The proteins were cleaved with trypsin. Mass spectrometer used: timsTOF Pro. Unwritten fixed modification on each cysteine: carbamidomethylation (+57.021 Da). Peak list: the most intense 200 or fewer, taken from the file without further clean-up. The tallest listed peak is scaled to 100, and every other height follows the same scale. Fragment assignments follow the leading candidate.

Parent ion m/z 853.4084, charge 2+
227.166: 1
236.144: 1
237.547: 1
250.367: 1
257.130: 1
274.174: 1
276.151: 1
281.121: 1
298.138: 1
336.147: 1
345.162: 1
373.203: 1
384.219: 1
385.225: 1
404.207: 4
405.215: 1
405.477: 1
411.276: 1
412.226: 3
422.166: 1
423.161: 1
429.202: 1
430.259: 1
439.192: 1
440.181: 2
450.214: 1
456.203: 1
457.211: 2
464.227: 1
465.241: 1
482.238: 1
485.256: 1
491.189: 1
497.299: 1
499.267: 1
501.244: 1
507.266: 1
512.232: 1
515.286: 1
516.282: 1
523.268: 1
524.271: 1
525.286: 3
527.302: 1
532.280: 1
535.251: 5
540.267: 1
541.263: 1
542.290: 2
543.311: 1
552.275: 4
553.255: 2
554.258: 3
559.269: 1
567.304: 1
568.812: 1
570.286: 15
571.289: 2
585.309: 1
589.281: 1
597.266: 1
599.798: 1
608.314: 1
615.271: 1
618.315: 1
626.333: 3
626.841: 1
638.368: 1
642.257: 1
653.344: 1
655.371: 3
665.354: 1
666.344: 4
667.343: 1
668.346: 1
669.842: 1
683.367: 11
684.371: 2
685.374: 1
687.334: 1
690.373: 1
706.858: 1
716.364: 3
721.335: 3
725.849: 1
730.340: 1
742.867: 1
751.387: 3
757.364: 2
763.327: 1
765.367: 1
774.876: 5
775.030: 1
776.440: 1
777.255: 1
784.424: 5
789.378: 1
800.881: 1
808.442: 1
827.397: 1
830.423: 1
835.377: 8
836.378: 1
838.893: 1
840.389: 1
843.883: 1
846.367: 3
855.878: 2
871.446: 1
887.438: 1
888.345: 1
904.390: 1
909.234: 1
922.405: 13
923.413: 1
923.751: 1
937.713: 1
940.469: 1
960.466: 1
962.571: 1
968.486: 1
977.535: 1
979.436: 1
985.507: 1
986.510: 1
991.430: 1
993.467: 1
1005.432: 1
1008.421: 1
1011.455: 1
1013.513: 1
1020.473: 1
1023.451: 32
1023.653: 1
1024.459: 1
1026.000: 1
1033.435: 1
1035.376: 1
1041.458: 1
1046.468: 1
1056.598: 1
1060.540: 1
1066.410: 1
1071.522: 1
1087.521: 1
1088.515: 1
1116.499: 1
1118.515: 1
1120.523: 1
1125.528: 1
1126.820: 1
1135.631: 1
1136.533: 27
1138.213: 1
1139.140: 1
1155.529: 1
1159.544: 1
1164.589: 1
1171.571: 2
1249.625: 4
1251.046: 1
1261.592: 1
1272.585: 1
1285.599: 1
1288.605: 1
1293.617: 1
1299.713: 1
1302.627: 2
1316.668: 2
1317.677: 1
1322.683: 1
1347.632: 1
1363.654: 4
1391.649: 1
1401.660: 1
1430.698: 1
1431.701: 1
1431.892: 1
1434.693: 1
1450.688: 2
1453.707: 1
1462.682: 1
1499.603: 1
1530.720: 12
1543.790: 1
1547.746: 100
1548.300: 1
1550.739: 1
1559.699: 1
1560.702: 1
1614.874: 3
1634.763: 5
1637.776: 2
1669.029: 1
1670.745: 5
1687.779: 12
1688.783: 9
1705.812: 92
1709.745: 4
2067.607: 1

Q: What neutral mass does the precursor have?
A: Result 1704.802 Da; calc: (m/z − 1.00728) × 2.

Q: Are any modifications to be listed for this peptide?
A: No, none to report.

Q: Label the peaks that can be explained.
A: [(276.151, "y2"), (404.207, "y3"), (535.251, "y4"), (721.335, "y5"), (835.377, "y6"), (922.405, "y7"), (1023.451, "y8"), (512.232, "y8++"), (1136.533, "y9"), (1249.625, "y10"), (1363.654, "y11"), (1450.688, "y12"), (725.849, "y12++"), (1547.746, "y13"), (1634.763, "y14"), (457.211, "b5"), (570.286, "b6"), (683.367, "b7"), (784.424, "b8"), (871.446, "b9"), (985.507, "b10"), (1171.571, "b11"), (1302.627, "b12"), (1559.699, "b14"), (904.390, "y7-H2O"), (1005.432, "y8-H2O"), (1118.515, "y9-H2O"), (1530.720, "y13-NH3"), (765.367, "y13-H2O++"), (439.192, "b5-H2O"), (440.181, "b5-NH3"), (552.275, "b6-H2O"), (553.255, "b6-NH3"), (665.354, "b7-H2O"), (666.344, "b7-NH3"), (1285.599, "b12-NH3"), (542.290, "a6"), (655.371, "a7"), (1705.812, "precursor"), (571.289, "b6 13C"), (667.343, "b7-NH3 13C"), (668.346, "b7-NH3 13C2"), (684.371, "b7 13C"), (685.374, "b7 13C2"), (836.378, "y6 13C"), (923.413, "y7 13C"), (986.510, "b10 13C"), (1024.459, "y8 13C"), (1560.702, "b14 13C")]

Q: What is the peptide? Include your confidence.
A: ASPSNLITSNWMQEK (prob. 0.99)

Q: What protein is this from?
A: NAD-dependent epimerase/dehydratase domain-containing protein (PDIGIT_LOCUS12182, A0A9W4URJ1), residues 238 to 252.

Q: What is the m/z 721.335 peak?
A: m/z 721.335 is identified as y5, representing the last 5 residues (WMQEK), charge 1+.

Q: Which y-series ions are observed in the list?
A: y2, y3, y4, y5, y6, y7, y8, y9, y10, y11, y12, y13 and y14.

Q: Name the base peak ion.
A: Assignment for m/z 1547.746: y13, i.e. the last 13 residues (PSNLITSNWMQEK), charge 1+.